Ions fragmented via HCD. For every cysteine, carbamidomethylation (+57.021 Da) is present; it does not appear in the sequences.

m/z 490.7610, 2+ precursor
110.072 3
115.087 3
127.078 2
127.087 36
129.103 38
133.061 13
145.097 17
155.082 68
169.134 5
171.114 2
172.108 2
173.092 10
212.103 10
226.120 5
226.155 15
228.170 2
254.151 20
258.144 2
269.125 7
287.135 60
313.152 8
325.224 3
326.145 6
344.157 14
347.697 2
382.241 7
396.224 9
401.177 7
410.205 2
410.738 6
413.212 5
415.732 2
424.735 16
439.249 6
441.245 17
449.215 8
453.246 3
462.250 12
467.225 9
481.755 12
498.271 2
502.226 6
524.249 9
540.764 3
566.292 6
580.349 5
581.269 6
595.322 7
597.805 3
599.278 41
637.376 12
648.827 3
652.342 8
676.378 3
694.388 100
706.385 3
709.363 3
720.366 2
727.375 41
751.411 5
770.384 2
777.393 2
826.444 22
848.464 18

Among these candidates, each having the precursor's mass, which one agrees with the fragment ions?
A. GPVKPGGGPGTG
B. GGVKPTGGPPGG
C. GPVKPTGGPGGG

C, peptide GPVKPTGGPGGG. A count of matched b and y ions gives 9 for A, 6 for B and 19 for C.

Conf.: 0.99
Fragment matches: 127.087: a(2); 133.061: y(2); 155.082: b(2); 212.103: int(GGP); 226.155: a(3); 228.170: int(VK); 254.151: b(3); 269.125: y(4)-H2O; 287.135: y(4); 313.152: int(PTGG); 325.224: int(PVK); 344.157: y(5); 347.697: b(8)++; 382.241: b(4); 396.224: b(9)++; 401.177: y(6); 410.205: int(PTGGP); 415.732: b(10)-H2O++; 424.735: b(10)++; 453.246: b(11)++; 462.250: y(11)++; 467.225: int(PTGGPG); 481.755: precursor-H2O++; 502.226: y(7); 580.349: b(6); 581.269: y(8)-H2O; 599.278: y(8); 676.378: b(8)-H2O; 694.388: b(8); 709.363: y(9)-H2O; 727.375: y(9); 826.444: y(10); 848.464: b(10)